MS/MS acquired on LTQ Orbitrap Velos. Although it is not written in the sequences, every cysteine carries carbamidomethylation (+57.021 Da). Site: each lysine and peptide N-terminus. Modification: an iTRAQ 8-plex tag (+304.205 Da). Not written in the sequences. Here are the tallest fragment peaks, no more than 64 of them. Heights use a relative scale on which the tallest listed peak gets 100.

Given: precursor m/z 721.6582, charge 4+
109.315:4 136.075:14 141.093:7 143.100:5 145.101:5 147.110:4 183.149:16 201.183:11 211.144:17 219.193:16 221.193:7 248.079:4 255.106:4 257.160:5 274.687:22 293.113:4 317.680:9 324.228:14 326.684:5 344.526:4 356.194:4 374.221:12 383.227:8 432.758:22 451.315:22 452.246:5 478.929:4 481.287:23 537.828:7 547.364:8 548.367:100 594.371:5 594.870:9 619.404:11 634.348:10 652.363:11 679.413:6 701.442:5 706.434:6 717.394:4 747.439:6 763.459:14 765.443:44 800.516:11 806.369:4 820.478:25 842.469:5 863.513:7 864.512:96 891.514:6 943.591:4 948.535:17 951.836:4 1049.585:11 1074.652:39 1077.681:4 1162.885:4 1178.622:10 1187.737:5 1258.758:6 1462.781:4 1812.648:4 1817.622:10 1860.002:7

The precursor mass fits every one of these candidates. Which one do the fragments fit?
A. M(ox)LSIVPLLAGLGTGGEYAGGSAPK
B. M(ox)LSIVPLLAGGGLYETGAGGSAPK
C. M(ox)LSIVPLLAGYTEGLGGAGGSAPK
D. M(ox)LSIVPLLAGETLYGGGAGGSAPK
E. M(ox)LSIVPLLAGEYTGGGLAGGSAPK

Pick B, M(ox)LSIVPLLAGGGLYETGAGGSAPK. For the b and y ions, the match counts are 15 for A, 18 for B, 16 for C, 16 for D and 15 for E.

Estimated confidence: confident, 99%
What each peak is:
| m/z | ion |
|---|---|
| 136.075 | immonium Y |
| 183.149 | PL-CO internal |
| 211.144 | PL internal |
| 274.687 | y2++ |
| 293.113 | YE internal |
| 324.228 | PLL internal |
| 451.315 | y1 |
| 452.246 | b1 |
| 548.367 | y2 |
| 619.404 | y3 |
| 634.348 | b3-H2O |
| 652.363 | b3 |
| 701.442 | b4-CH4SO |
| 706.434 | y4 |
| 717.394 | parent-NH3++++ |
| 747.439 | b4-H2O |
| 763.459 | y5 |
| 765.443 | b4 |
| 800.516 | b5-CH4SO |
| 820.478 | y6 |
| 864.512 | b5 |
| 891.514 | y7 |
| 948.535 | y8 |
| 1049.585 | y9 |
| 1074.652 | b7 |
| 1178.622 | y10 |
| 1187.737 | b8 |
| 1258.758 | b9 |